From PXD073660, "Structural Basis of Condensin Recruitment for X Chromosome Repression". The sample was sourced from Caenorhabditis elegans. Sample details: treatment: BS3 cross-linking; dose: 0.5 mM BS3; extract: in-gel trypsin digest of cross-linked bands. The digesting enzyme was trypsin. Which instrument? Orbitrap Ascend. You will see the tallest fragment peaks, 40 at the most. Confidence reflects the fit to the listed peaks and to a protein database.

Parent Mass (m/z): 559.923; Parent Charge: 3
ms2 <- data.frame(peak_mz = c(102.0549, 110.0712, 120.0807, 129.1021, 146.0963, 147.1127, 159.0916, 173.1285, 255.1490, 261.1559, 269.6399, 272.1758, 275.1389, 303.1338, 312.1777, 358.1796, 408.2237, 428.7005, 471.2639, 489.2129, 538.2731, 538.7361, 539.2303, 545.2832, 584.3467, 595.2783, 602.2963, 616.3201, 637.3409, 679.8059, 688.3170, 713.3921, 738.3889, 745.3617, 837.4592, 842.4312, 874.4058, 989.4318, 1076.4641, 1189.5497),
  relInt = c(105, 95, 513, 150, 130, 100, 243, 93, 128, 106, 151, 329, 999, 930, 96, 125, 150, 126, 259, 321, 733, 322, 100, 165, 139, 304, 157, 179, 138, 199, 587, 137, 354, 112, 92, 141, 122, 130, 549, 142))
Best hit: [+26.0157]-FEWLSDEEAHFNK
Posterior probability: 80%
Neutral mass: 1676.747 Da
Fragment ions: 275.14 a2, 303.13 b2, 688.32 y11++, 1076.46 y9, 120.08 imm F, 538.74 y9++, 489.21 b3, 595.28 y10++, 159.09 imm W, 679.81 y11-NH3++, 616.32 y5, 545.28 y4, 602.30 b4, 408.22 y3, 129.10 y1-H2O, 1189.55 y10, 146.10 a1, 989.43 y8, 428.70 y7-H2O++, 874.41 y7, 745.36 y6, 261.16 y2, 102.05 imm E, 147.11 y1, 110.07 imm H